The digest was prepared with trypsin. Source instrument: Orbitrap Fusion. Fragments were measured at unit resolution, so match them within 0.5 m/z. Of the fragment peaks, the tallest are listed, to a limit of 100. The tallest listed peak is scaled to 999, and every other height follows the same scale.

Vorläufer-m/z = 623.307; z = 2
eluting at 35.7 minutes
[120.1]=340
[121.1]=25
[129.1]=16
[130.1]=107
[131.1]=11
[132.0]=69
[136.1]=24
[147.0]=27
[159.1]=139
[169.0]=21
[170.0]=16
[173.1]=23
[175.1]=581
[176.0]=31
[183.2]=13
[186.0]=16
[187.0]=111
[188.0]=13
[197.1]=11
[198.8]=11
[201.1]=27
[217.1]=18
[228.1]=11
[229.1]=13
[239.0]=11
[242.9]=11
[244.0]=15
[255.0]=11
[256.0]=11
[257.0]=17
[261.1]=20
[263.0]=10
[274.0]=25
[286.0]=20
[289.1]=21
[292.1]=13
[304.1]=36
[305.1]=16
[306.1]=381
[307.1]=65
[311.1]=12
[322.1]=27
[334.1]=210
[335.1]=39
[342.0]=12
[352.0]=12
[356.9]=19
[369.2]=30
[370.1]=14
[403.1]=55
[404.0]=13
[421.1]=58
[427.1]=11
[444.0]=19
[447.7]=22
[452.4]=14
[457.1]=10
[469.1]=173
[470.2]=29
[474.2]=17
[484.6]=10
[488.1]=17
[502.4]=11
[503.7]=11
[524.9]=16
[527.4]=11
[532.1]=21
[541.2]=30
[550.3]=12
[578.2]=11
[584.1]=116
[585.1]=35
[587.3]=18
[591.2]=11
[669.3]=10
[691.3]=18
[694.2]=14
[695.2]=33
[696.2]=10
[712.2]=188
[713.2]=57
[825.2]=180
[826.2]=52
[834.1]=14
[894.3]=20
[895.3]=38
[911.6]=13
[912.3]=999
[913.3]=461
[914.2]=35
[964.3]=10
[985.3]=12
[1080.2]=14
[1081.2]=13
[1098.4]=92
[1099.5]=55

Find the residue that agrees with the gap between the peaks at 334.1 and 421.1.
The gap amounts to 87.0; the matching residue is serine (S) at residue mass 87.0.

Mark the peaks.
175.1 -> y1 +R; 322.1 -> y2 +F; 469.1 -> y3 +F; 584.1 -> y4 +D; 712.2 -> y5 +Q; 825.2 -> y6 +L; 912.3 -> y7 +S; 1098.4 -> y8 +W; 334.1 -> b2 +FW; 421.1 -> b3 +S; 304.1 -> y2-H2O; 695.2 -> y5-NH3; 894.3 -> y7-H2O; 895.3 -> y7-NH3; 403.1 -> b3-H2O; 306.1 -> a2; 159.1 -> imm. W; 404.0 -> b3-H2O iso1; 470.2 -> y3 iso1; 585.1 -> y4 iso1; 696.2 -> y5-NH3 iso1; 713.2 -> y5 iso1; 826.2 -> y6 iso1; 913.3 -> y7 iso1; 1099.5 -> y8 iso1

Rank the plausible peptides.
FWSLQDFFR
How sure: very strong

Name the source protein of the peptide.
Hpr1 (Hpr1, Q9VNI8, Drosophila melanogaster), residues 230 to 238.